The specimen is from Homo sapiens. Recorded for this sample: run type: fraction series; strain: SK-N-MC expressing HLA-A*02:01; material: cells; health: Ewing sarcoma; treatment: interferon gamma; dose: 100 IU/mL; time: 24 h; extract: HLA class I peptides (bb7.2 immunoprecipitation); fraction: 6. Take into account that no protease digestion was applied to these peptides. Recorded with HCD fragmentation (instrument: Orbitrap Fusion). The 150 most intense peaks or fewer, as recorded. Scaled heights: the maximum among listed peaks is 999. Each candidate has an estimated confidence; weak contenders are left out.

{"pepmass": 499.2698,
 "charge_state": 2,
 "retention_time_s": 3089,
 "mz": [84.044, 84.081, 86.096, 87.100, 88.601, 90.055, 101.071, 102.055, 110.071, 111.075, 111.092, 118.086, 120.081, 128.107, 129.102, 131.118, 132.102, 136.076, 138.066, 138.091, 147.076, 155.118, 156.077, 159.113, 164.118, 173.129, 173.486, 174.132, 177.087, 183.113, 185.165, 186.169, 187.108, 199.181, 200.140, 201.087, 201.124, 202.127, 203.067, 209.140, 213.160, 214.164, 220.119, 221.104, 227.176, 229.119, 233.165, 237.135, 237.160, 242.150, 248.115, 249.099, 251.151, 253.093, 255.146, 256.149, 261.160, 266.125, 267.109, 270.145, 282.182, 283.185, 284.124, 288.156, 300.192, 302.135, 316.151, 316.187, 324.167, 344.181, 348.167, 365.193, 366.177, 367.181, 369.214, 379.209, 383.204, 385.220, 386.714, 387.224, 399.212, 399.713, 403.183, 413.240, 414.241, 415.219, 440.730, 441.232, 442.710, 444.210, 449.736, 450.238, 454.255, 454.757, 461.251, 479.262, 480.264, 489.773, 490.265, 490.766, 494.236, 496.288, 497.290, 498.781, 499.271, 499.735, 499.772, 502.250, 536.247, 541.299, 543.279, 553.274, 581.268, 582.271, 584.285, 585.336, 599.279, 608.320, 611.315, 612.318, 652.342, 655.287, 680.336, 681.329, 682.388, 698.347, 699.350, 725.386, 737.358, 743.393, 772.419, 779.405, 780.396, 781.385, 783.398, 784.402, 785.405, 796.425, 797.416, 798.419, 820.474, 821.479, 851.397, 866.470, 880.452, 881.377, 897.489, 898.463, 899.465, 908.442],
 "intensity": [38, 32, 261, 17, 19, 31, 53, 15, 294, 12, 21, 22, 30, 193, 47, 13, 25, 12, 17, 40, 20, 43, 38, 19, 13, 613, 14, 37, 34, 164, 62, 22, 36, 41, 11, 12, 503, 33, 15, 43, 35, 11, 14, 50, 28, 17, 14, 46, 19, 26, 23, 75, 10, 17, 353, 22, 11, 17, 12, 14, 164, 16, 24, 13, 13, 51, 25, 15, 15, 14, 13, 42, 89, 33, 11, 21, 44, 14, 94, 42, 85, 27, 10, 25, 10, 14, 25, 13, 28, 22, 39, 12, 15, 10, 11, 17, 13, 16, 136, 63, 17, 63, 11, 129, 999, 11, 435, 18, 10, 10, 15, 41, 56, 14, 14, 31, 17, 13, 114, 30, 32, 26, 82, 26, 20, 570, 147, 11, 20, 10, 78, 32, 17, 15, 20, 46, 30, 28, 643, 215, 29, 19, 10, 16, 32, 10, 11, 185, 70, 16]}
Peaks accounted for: [(118.086, "y1"), (255.146, "y2"), (383.204, "y3"), (496.288, "y4"), (611.315, "y5"), (698.347, "y6"), (797.416, "y7"), (399.212, "y7++"), (898.463, "y8"), (449.736, "y8++"), (201.124, "b2"), (300.192, "b3"), (387.224, "b4"), (502.250, "b5"), (743.393, "b7"), (880.452, "b8"), (440.730, "b8++"), (237.135, "y2-H2O"), (365.193, "y3-H2O"), (366.177, "y3-NH3"), (479.262, "y4-NH3"), (680.336, "y6-H2O"), (779.405, "y7-H2O"), (780.396, "y7-NH3"), (183.113, "b2-H2O"), (282.182, "b3-H2O"), (369.214, "b4-H2O"), (725.386, "b7-H2O"), (173.129, "a2"), (490.265, "precursor-H2O++"), (499.271, "precursor++"), (159.113, "internal VS-CO"), (187.108, "internal VS"), (203.067, "internal SD"), (229.119, "internal DL"), (242.150, "internal LQ"), (266.125, "internal QH"), (270.145, "internal TVS-H2O"), (284.124, "internal VSD-H2O"), (288.156, "internal TVS"), (302.135, "internal VSD"), (316.151, "internal SDL"), (379.209, "internal LQH"), (403.183, "internal TVSD"), (415.219, "internal VSDL"), (444.210, "internal SDLQ"), (494.236, "internal DLQH"), (84.044, "imm Q-NH3"), (86.096, "imm L/I"), (101.071, "imm Q"), (110.071, "imm H"), (87.100, "imm L/I M+1"), (111.075, "imm H M+1"), (174.132, "a2 M+1"), (202.127, "b2 M+1"), (256.149, "y2 M+1"), (283.185, "b3-H2O M+1"), (367.181, "y3-NH3 M+1"), (399.713, "y7++ M+1"), (441.232, "b8++ M+1"), (450.238, "y8++ M+1"), (490.766, "precursor-H2O++ M+1"), (497.290, "y4 M+1"), (499.772, "precursor++ M+1"), (612.318, "y5 M+1"), (699.350, "y6 M+1"), (798.419, "y7 M+1"), (899.465, "y8 M+1")]
Proposed peptides:
  VTVSDLQHV | almost certain, 99%
Formula: C43H72N12O15
Precursor error: +1.0 ppm
Share of listed intensity explained: 76%
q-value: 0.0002
Protein's organism: Homo sapiens
Neutral mass: 996.525 Da